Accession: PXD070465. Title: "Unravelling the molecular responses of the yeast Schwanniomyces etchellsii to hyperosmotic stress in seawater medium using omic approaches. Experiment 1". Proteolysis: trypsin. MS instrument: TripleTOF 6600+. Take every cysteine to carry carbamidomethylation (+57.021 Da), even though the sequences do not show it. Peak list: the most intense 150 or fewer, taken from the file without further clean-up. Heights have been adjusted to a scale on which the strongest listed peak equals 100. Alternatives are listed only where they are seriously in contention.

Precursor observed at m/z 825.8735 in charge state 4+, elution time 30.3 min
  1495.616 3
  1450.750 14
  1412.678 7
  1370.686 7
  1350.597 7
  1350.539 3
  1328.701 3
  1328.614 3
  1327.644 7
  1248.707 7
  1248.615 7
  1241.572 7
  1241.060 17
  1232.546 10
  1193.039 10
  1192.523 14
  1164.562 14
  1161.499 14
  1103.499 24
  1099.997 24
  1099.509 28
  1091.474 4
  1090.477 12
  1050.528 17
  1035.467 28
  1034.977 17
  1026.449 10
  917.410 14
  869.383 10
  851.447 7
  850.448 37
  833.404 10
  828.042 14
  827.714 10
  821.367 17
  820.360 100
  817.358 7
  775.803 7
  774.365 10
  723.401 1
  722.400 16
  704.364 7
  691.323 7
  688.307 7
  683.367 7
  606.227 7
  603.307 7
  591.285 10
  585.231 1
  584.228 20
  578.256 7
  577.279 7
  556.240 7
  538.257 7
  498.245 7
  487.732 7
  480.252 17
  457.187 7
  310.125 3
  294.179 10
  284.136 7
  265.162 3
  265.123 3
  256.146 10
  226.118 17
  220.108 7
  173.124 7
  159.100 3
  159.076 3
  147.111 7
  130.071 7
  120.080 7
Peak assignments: 147.111 [y1 +K], 294.179 [y2 +F], 480.252 [y3 +W], 722.400 [y5 +IE], 850.448 [y6 +Q], 1050.528 [y8 +AE], 1164.562 [y9 +N], 1327.644 [y10 +Y], 1034.977 [y16++], 1099.509 [y17++ +E], 1192.523 [y18++ +W], 1241.060 [y19++ +P], 827.714 [y19+++], 577.279 [b5], 691.323 [b7 +GG], 820.360 [b8 +E], 917.410 [b9 +P], 1103.499 [b10 +W], 1232.546 [b11 +E], 1161.499 [b20++], 591.285 [y4-H2O], 704.364 [y5-H2O], 833.404 [y6-NH3], 774.365 [y12-H2O++], 1026.449 [y16-NH3++], 1090.477 [y17-H2O++], 1495.616 [b25-NH3++], 226.118 [int PQ], 584.228 [int PQDGGE], 120.080 [F immonium], 585.231 [int PQDGGE 13C], 723.401 [y5 13C], 821.367 [b8 13C], 828.042 [y19+++ 13C], 851.447 [y6 13C]
Call: VHPQDGGEPWECELTHTYNAEQIEWFK - secure, 99%
Modified residues: only the fixed ones; Molecular formula: C148H206N38O47S; Monoisotopic mass: 3299.4618 Da; Share of listed intensity explained: 66%; Cleavages seen: 15 of 26